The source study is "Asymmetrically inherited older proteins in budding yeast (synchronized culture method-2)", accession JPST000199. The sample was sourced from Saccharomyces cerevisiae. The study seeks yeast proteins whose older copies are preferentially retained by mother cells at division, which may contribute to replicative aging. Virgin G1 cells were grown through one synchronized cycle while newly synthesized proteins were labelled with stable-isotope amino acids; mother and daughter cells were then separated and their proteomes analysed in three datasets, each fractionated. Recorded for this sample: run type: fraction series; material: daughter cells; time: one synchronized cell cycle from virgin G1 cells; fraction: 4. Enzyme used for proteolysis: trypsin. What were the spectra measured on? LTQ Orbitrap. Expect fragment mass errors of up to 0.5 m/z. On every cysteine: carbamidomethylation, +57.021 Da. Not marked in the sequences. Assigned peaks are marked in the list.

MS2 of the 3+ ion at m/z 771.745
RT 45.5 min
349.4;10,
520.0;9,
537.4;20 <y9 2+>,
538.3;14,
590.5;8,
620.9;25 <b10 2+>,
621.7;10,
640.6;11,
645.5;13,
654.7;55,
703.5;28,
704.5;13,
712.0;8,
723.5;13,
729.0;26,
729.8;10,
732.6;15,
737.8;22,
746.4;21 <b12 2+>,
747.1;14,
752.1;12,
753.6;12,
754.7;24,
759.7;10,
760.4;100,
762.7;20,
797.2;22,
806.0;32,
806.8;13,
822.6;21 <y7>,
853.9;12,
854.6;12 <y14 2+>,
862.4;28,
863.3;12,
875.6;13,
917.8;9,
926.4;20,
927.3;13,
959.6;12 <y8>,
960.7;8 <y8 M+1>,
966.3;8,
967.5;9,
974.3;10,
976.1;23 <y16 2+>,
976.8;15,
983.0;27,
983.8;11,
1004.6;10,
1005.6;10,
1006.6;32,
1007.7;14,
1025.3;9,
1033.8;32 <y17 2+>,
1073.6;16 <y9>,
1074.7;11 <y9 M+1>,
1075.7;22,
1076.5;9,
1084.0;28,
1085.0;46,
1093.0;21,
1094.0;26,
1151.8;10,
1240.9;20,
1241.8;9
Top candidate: K(+6)LDNER(+6)EDLDNHLIQISDK(+6)
Chance of being right: 35%
Measured neutral mass: 2312.213 Da